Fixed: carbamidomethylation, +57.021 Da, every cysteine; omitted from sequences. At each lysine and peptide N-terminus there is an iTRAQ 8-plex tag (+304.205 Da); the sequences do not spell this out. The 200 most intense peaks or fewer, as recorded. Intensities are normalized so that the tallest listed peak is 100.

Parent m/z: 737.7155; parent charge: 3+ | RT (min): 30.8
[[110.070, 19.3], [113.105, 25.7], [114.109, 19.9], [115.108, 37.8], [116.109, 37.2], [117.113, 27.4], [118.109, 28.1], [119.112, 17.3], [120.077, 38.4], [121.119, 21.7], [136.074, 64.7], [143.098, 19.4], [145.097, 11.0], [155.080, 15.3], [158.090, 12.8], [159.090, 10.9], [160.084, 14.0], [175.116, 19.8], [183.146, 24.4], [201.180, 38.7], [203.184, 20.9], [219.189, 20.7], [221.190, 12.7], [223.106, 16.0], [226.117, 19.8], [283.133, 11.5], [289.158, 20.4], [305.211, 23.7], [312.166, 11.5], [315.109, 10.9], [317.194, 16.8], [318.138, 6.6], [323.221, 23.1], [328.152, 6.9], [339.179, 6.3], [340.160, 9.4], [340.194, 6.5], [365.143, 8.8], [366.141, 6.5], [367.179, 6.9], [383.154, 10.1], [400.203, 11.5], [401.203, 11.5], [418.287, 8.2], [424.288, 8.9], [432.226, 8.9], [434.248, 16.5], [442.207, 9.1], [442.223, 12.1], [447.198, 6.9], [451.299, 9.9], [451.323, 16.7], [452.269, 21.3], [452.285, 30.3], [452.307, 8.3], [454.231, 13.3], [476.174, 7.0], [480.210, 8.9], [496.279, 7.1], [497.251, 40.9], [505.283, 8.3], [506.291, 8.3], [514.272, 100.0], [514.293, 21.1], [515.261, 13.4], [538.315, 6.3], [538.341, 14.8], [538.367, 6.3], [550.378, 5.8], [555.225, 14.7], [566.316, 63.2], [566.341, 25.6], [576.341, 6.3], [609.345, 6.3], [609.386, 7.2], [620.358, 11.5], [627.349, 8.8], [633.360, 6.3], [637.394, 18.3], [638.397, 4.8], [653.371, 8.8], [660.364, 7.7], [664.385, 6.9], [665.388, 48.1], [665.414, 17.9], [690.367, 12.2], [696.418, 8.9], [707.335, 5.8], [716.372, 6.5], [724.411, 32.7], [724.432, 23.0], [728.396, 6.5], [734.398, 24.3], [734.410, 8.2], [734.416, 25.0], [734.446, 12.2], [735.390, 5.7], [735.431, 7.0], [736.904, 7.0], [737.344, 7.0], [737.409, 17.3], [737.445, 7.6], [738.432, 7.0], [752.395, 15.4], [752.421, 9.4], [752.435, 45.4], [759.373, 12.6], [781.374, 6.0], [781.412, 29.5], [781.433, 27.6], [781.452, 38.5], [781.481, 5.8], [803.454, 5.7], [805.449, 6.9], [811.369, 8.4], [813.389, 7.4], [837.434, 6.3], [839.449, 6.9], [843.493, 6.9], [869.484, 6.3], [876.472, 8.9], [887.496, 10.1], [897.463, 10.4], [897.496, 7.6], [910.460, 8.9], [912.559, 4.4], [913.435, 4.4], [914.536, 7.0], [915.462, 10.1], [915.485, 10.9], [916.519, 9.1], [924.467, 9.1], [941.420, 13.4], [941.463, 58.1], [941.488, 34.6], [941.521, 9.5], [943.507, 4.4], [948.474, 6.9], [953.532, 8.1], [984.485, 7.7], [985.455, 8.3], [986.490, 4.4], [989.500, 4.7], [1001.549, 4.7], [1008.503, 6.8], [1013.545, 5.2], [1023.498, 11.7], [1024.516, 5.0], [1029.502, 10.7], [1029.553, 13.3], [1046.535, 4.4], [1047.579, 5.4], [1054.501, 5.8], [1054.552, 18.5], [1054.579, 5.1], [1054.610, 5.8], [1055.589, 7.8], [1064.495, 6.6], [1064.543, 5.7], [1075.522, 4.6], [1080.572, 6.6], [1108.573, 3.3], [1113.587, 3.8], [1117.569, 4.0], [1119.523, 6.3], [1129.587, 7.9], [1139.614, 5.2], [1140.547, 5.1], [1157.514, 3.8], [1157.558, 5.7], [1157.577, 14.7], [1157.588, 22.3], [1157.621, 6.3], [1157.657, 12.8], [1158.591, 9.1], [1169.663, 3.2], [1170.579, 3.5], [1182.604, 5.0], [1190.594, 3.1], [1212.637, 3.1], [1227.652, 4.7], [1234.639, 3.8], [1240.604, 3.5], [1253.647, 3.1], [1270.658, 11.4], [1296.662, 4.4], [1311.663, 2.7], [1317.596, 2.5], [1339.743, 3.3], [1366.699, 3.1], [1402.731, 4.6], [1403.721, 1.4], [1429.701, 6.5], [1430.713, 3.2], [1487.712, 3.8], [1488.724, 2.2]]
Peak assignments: 175.116 -> y1 +R; 289.158 -> y3 +GG; 514.272 -> y5 +PQ; 627.349 -> y6 +I; 724.411 -> y7 +P; 781.433 -> y8 +G; 941.463 -> y9 +C; 1054.552 -> y10 +L; 1182.604 -> y11 +Q; 1296.662 -> y12 +N; 452.285 -> b1 +F; 566.316 -> b2 +N; 665.388 -> b3 +V; 752.421 -> b4 +S; 915.485 -> b5 +Y; 1157.588 -> b7 +NQ; 1270.658 -> b8 +L; 1487.712 -> b10 +CG; 158.090 -> y1-NH3; 497.251 -> y5-NH3; 734.416 -> b4-H2O; 735.390 -> b4-NH3; 897.463 -> b5-H2O; 1140.547 -> b7-NH3; 1253.647 -> b8-NH3; 424.288 -> a1; 637.394 -> a3; 724.432 -> a4; 1129.587 -> a7; 315.109 -> CGP internal; 340.160 -> PQGG internal; 365.143 -> SYN internal; 136.074 -> imm(Y); 305.211 -> cleaved tag; 113.105 -> tag reporter; 114.109 -> tag reporter; 115.108 -> tag reporter; 116.109 -> tag reporter; 117.113 -> tag reporter; 118.109 -> tag reporter; 119.112 -> tag reporter; 121.119 -> tag reporter; 638.397 -> a3 iso1; 1158.591 -> b7 iso1; 1488.724 -> b10 iso1
Top hit: FNVSYNQLCGPIPQGGR
ID confidence: 0.99
Modified residues: only the fixed ones
Molecular formula: C90[13C]7H151N28[15N]O28S
Calculated mass: 2210.1209 Da
Explained intensity: 40%
Bond coverage: 14 of 16
From protein: Leucine-rich repeat-containing N-terminal plant-type domain-containing protein (Ahy_A03g010486, A0A445DM99)
Protein positions: 299-315
Organism: Arachis hypogaea
Observed mass: 2210.125 Da
Order not fixed by the main ion series: P13-Q14
Likely interfering peptide: SIDGGAAFGFPETPEDAAR (3+, m/z 738.04): 317.194 -> y3; 620.358 -> b3; 734.398 -> b5; 876.472 -> b7; 985.455 -> y9

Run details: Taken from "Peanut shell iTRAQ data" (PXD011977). The sample was prepared from Arachis hypogaea. Protease for the digest: trypsin. Note that the instrument was TripleTOF 5600.